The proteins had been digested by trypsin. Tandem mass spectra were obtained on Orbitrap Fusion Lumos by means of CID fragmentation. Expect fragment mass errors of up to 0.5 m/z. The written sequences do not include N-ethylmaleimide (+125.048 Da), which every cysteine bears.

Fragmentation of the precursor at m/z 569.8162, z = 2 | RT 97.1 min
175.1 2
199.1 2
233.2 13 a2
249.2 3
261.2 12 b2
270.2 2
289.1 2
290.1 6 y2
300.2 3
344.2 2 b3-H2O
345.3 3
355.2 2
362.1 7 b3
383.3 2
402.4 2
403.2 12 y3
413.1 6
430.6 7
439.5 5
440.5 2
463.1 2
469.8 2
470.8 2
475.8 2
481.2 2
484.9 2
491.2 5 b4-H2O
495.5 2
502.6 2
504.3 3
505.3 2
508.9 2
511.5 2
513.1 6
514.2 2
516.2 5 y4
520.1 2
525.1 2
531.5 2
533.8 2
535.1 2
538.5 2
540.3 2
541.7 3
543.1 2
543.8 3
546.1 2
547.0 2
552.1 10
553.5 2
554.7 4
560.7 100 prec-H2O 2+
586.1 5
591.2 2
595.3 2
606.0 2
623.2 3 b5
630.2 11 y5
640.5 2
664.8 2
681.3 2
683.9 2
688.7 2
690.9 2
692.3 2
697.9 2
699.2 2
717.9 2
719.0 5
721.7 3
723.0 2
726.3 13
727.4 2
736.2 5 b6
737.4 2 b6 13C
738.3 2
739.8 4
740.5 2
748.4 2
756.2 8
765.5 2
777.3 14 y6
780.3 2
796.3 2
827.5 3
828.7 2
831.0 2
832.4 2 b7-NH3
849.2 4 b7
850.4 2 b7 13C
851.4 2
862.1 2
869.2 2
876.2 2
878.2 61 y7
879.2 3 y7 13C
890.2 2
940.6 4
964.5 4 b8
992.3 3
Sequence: LFTFNILDR (very high)
Explained intensity: 56%
Cleavages seen: 7 of 8
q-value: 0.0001
Residues the ladder does not order: L1-F2